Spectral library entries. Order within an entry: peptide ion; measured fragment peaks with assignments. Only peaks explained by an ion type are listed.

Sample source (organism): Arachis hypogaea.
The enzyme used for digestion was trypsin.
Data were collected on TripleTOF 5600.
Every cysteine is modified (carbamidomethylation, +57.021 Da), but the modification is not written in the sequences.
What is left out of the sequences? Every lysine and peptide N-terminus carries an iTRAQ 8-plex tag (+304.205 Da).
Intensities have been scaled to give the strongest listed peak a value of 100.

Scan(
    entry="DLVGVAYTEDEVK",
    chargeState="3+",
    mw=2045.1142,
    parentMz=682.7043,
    data=[
    (136.0755, 47.3, "Imm-Y"),
    (203.1028, 8.0, "internal TE-CO"),
    (207.1121, 6.0, "internal AY-CO"),
    (231.0986, 8.6, "internal TE"),
    (235.1086, 5.3, "internal AY"),
    (245.0769, 8.3, "internal ED"),
    (346.1252, 7.6, "internal TED"),
    (420.2350, 52.4, "b1+"),
    (451.3146, 59.7, "y1+"),
    (505.3209, 6.8, "a2+"),
    (533.3297, 33.4, "b2+"),
    (632.3889, 33.7, "b3+"),
    (679.4310, 5.3, "y3+"),
    (689.4110, 100.0, "b4+"),
    (788.4924, 22.9, "b5+"),
    (794.4410, 12.2, "y4+"),
    (859.5189, 28.8, "b6+"),
    (923.5144, 6.3, "y5+"),
    (1022.5674, 6.3, "b7+"),
    (1024.5503, 5.0, "y6+")
]
)
Match confidence: 99%

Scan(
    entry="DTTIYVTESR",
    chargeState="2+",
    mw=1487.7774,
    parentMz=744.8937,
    data=[
    (175.1185, 2.8, "y1+"),
    (245.1265, 2.6, "y2-NH3+"),
    (262.1514, 9.6, "y2+"),
    (391.1978, 1.7, "y3+"),
    (420.2404, 15.6, "b1+"),
    (475.2120, 2.1, "y4-NH3+"),
    (604.3204, 3.3, "b3-H2O+"),
    (622.3317, 5.1, "b3+"),
    (754.3858, 4.2, "y6+"),
    (898.4775, 3.6, "b5+"),
    (968.5107, 2.1, "y8+"),
    (1069.5607, 12.0, "y9+"),
    (1488.7788, 100.0, "p+")
]
)
Match confidence: 99%